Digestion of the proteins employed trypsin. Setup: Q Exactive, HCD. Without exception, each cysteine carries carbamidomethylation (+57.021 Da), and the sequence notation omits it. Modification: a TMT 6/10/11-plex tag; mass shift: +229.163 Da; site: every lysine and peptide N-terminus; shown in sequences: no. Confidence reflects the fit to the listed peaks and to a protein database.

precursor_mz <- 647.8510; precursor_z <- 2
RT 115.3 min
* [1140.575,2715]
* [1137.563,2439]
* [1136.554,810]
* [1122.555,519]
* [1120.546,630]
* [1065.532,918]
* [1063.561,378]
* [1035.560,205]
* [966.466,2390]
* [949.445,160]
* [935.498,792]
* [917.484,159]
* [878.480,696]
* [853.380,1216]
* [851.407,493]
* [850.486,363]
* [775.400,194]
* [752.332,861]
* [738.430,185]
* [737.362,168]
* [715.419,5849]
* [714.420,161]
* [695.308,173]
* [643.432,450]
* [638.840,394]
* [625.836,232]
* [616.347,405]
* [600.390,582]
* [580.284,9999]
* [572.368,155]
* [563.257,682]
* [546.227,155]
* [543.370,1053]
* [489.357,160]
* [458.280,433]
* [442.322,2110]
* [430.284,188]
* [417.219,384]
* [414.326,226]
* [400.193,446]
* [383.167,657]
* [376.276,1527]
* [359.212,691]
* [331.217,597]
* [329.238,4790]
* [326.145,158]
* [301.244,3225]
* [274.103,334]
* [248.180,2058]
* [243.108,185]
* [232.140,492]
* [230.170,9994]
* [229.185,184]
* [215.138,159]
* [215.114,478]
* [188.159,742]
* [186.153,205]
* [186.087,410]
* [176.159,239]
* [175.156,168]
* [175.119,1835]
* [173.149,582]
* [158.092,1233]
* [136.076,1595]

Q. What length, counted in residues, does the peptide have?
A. A total of 10 residues.

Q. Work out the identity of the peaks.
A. y1 +R = 175.119 | y2 +G = 232.140 | y4 +GQ = 417.219 | y5 +Y = 580.284 | y6 +D = 695.308 | y7 +G = 752.332 | y8 +T = 853.380 | y9 +L = 966.466 | b1 +V = 329.238 | b2 +L = 442.322 | b3 +T = 543.370 | b4 +G = 600.390 | b5 +D = 715.419 | b6 +Y = 878.480 | b7 +G = 935.498 | b8 +Q = 1063.561 | y1-NH3 = 158.092 | y2-NH3 = 215.114 | y4-NH3 = 400.193 | y5-NH3 = 563.257 | y9-NH3 = 949.445 | b7-H2O = 917.484 | a1 = 301.244 | a2 = 414.326 | a6 = 850.486 | a8 = 1035.560 | precursor-H2O++ = 638.840 | int. GQ = 186.087 | int. LT = 215.138 | int. GQG = 243.108 | int. TGD = 274.103 | Y immonium = 136.076 | cleaved tag = 230.170

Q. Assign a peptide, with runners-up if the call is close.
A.
1. VLTGDYGQGR (0.99)

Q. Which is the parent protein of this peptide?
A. Protein mono-ADP-ribosyltransferase PARP10 (PARP10, Q53GL7), residues 948 to 957.

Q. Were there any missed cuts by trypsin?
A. None were missed.